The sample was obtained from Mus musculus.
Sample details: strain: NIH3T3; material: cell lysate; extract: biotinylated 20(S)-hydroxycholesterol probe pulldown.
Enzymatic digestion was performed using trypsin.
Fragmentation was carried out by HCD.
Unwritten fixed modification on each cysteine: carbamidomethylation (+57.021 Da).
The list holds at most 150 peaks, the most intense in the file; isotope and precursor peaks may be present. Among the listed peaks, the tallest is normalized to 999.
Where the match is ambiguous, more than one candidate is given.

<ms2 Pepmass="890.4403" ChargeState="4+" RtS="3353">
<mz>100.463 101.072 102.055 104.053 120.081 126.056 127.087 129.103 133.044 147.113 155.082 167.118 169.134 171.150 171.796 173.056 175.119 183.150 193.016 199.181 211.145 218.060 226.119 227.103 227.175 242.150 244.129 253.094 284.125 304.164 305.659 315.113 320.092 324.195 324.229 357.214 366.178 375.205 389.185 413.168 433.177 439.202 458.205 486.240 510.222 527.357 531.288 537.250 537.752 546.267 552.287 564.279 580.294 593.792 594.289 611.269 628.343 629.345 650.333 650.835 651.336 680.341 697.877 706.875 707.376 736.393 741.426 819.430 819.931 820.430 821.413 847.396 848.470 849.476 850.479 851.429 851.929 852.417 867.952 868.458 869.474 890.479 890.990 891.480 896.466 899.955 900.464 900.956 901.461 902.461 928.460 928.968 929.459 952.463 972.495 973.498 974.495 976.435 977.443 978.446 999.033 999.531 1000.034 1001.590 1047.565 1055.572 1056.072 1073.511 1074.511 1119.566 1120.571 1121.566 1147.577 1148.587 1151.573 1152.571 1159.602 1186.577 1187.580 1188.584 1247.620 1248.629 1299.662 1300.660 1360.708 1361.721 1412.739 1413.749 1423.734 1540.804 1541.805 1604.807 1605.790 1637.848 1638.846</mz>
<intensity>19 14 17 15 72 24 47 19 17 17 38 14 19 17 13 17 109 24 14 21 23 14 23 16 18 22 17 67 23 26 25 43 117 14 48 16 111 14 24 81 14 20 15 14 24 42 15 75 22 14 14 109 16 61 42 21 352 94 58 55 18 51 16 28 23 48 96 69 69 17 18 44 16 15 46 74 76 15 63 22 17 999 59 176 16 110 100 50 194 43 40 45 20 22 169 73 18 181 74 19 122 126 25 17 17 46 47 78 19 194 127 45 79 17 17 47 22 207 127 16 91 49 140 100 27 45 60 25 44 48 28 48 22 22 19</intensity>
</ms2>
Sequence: DHLPTPGEEPLILMCGPPPM[Oxidation]IQFACLPNLER
Confidence in the match: firm
Close rivals: none close
Modifications: oxidation on M20; Formula: C157H248N40O46S4; Error: +4.0 ppm; Share of listed intensity explained: 65%; Cleavages seen: 23 of 30; Protein match: NADH-cytochrome b5 reductase 3 (Cyb5r3, Q9DCN2); Location: 260-290; Species: Mus musculus
Peak identities:
ion	m/z
y5	628.343
b11	1186.577
y9	1119.566
y7	901.461
b9	976.435
y8	972.495
b12	1299.662
b11 isotope	1187.580
y9 isotope	1120.571
b3	366.178
y15^2	899.955
b5	564.279
y1	175.119
y15^2 isotope	900.464
b12 isotope	1300.660
y6	741.426
y5 isotope	629.345
y10	1247.620
internal PGEE	413.168
y14^2 isotope	851.929
b10^2	537.250
y14^2	851.429
b9 isotope	977.443
y8 isotope	973.498
Imm-F	120.081
y14-CH4SO^2 isotope	819.931
y14-CH4SO^2	819.430
b2	253.094
y15-CH4SO^2	867.952
b11^2	593.792
b13	1412.739
b12^2	650.333
b12^2 isotope	650.835
internal PPPM[Oxidation]IQ	680.341
y10 isotope	1248.629
y13	1604.807
internal PLI	324.229
y13-CH4SO	1540.804
internal PG-CO	127.087
y9 2nd isotope	1121.566
y16^2 isotope	928.968
y11 isotope	1361.721
b8	847.396
internal CGP	315.113
y7 isotope	902.461
b11^2 isotope	594.289
y16^2	928.460
internal PG	155.082
y13-CH4SO isotope	1541.805
b13^2	706.875
y11	1360.708
y2	304.164
b13 isotope	1413.749
internal M[Oxidation]IQ	389.185
internal LP-CO	183.150
internal PGEEP	510.222
internal PGE	284.125
internal LP	211.145
b13^2 isotope	707.376
internal IQ	242.150
y14-CH4SO	1637.848
b10^2 isotope	537.752
y15-CH4SO^2 isotope	868.458
internal PTPGEE	611.269
internal LI-CO	199.181
internal PPPM[Oxidation]	439.202
b9 2nd isotope	978.446
y14-CH4SO isotope	1638.846
y8 2nd isotope	974.495
internal LI	227.175
b12^2 2nd isotope	651.336
Imm-C(cam)	133.044
y14-CH4SO^2 2nd isotope	820.430
Imm-E	102.055
b11 2nd isotope	1188.584
internal EP	227.103
y16-CH4SO^2	896.466
b13-H2O^2	697.877
y4	531.288
b15^2	852.417
Imm-M	104.053
b5-H2O	546.267
internal CG	218.060
Imm-Q	101.072
internal PM[Oxidation]IQ	486.240
internal PPPM[Oxidation]I	552.287